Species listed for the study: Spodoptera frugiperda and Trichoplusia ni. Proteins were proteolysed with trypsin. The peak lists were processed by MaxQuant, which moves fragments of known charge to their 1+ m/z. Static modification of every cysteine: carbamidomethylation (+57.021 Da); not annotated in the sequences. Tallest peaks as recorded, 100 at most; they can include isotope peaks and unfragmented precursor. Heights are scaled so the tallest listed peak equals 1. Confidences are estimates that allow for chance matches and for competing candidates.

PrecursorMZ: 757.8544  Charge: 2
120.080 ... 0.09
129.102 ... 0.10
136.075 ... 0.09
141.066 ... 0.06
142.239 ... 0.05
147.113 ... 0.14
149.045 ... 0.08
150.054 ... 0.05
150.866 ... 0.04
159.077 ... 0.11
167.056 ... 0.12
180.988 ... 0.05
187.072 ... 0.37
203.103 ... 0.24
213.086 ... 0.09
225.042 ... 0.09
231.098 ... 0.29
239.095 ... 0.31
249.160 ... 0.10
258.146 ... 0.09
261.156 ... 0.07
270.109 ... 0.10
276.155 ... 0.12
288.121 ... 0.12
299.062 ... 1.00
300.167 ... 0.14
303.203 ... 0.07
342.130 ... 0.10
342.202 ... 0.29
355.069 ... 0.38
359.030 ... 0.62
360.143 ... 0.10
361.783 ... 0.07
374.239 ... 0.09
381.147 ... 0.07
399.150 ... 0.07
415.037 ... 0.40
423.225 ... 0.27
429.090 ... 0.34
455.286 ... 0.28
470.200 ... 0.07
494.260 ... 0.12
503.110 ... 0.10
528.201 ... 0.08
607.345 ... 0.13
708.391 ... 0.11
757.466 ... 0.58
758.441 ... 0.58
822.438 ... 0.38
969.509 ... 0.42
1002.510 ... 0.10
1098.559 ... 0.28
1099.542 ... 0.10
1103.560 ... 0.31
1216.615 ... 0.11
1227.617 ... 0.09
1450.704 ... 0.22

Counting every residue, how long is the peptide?
Peptide length = 13 residues.

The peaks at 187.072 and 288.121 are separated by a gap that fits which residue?
The gap amounts to 101.049; the matching residue is threonine (T) at residue mass 101.048.

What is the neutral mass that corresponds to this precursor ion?
It is 1513.694 Da, since (m/z − 1.00728) × 2 gives that value.

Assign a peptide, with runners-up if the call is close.
#1 GETEEFNTLAFEK | 99%

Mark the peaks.
147.113 -> y1, 276.155 -> y2, 423.225 -> y3, 494.260 -> y4, 607.345 -> y5, 708.391 -> y6, 822.438 -> y7, 969.509 -> y8, 1098.559 -> y9, 187.072 -> b2, 288.121 -> b3, 129.102 -> y1-H2O, 258.146 -> y2-H2O, 270.109 -> b3-H2O, 399.150 -> b4-H2O, 528.201 -> b5-H2O, 159.077 -> a2, 342.130 -> internal-ETE-H2O, 360.143 -> internal-ETE, 120.080 -> imm. F

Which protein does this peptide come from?
Regulation of nuclear pre-mRNA domain-containing protein 2 (LOC113507618, A0A7E5X0U3, Trichoplusia ni), residues 2 to 14 (shared; other genes: 1).

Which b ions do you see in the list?
b2 and b3.

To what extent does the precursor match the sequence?
The mass error is +0.4 ppm, as the calculated m/z is 757.8541.

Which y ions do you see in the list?
y1, y2, y3, y4, y5, y6, y7, y8 and y9.